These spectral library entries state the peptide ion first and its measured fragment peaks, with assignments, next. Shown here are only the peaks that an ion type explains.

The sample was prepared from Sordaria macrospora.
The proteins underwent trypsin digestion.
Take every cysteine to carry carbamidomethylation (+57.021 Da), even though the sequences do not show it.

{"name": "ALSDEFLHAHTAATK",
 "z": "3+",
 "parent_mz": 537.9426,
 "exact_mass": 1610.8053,
 "mz": [120.079, 129.102, 130.086, 147.113, 157.134, 175.072, 185.128, 201.123, 203.066, 209.103, 230.150, 245.078, 248.160, 272.160, 277.118, 319.197, 332.109, 381.187, 390.234, 392.144, 475.264, 479.177, 491.281, 548.795, 604.311, 610.333, 613.317, 628.341, 670.832, 681.364, 699.378, 818.425, 836.437, 949.520, 1096.582, 1409.680, 1427.690],
 "h": [2, 9, 5, 10, 100, 3, 26, 1, 11, 3, 4, 4, 12, 1, 3, 8, 18, 2, 5, 3, 4, 10, 9, 4, 5, 2, 8, 17, 5, 3, 26, 5, 51, 15, 4, 10, 50],
 "annotation": ["immonium F", "y1-H2O", "y1-NH3", "y1", "a2", "internal SD-CO", "b2", "internal LS", "internal SD", "internal HA", "y2-H2O", "internal DE", "y2", "b3", "internal EF", "y3", "internal SDE", "internal AHTA", "y4", "internal DEF", "y9^2+", "internal SDEF", "y5", "y10^2+", "y11-H2O^2+", "y6-H2O", "y11^2+", "y6", "y12^2+", "y7-H2O", "y7", "y8-H2O", "y8", "y9", "y10", "y13-H2O", "y13"]}
Reliability: 0.99

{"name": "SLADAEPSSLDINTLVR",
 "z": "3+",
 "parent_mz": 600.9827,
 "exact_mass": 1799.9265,
 "mz": [157.097, 159.076, 167.082, 173.128, 175.119, 185.092, 187.072, 201.123, 215.138, 229.117, 244.165, 254.113, 258.108, 272.123, 272.159, 274.187, 316.112, 316.151, 369.180, 387.147, 387.189, 387.271, 440.215, 458.222, 488.318, 500.235, 559.269, 569.256, 584.352, 585.337, 587.266, 607.839, 697.432, 698.415, 715.446, 812.454, 830.474, 840.363, 858.374, 943.562, 1012.576, 1030.585, 1086.486, 1099.591, 1117.622, 1196.671, 1214.676],
 "h": [4, 5, 3, 93, 21, 8, 8, 54, 3, 7, 6, 7, 12, 5, 5, 9, 5, 4, 5, 4, 5, 13, 7, 4, 20, 35, 3, 13, 8, 13, 20, 8, 4, 3, 50, 10, 100, 5, 7, 16, 5, 22, 3, 2, 17, 9, 40],
 "annotation": ["internal PS-CO", "internal AD-CO", "internal PS-H2O", "a2", "y1", "internal PS", "internal AD", "b2", "internal TL", "internal LD", "a3", "internal PSS-H2O", "internal ADA", "internal PSS", "b3", "y2", "internal DAE", "internal SLD", "b4-H2O", "internal ADAE", "b4", "y3", "b5-H2O", "b5", "y4", "internal PSSLD", "a6", "b6-H2O", "y5-H2O", "y5-NH3", "b6", "y11^2+", "y6-H2O", "y6-NH3", "y6", "y7-H2O", "y7", "b9-H2O", "b9", "y8", "y9-H2O", "y9", "b11", "y10-H2O", "y10", "y11-H2O", "y11"]}
Reliability: 0.99